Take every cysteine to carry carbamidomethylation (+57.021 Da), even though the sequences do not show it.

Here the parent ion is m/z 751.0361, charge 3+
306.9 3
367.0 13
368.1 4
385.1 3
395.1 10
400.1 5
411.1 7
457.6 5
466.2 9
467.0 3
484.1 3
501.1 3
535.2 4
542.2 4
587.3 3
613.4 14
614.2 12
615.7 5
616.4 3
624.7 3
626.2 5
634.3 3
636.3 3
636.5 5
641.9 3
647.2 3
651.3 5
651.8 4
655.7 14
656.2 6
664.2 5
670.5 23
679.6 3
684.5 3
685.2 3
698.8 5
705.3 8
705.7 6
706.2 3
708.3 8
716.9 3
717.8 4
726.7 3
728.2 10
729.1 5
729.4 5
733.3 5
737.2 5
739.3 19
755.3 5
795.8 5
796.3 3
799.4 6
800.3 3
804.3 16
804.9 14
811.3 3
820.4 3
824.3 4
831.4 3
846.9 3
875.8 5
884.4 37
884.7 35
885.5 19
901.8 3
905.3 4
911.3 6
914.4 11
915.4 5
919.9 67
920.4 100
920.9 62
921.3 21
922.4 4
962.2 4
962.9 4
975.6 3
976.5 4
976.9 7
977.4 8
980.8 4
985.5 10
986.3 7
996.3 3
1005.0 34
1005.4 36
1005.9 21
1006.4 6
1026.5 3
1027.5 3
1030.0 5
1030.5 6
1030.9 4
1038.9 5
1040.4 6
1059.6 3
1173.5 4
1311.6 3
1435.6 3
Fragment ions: 542.2 [y4]; 613.4 [y5]; 728.2 [y6]; 799.4 [y7]; 914.4 [y8]; 985.5 [y9]; 1173.5 [y11]; 587.3 [y11^2+]; 655.7 [y12^2+]; 705.3 [y13^2+]; 804.3 [y15^2+]; 884.4 [y16^2+]; 920.4 [y17^2+]; 976.5 [y18^2+]; 1005.4 [y19^2+]; 670.5 [y19^3+]; 708.3 [y20^3+]; 395.1 [b4-H2O]; 466.2 [b5-H2O]; 467.0 [b5-H2O isotope]; 729.1 [y6 isotope]; 800.3 [y7 isotope]; 915.4 [y8 isotope]; 986.3 [y9 isotope]
Call: ELGIACVVVHSTADADAMHVR - 0.99
PTMs: only the fixed ones
Molecular formula: C94H155N29O31S2
Backbone bonds with an ion: 15 of 20
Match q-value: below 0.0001
Stretches of unproven order: S11-T12, M18-R21

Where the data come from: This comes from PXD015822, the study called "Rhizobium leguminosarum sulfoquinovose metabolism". The biological material was derived from Rhizobium cf. leguminosarum. Sample details: material: whole cell lysate; treatment: sulfoquinovose. The digesting enzyme was trypsin. Instrument = LTQ Orbitrap Elite; fragmentation = CID. Fragment tolerance: 0.5 m/z.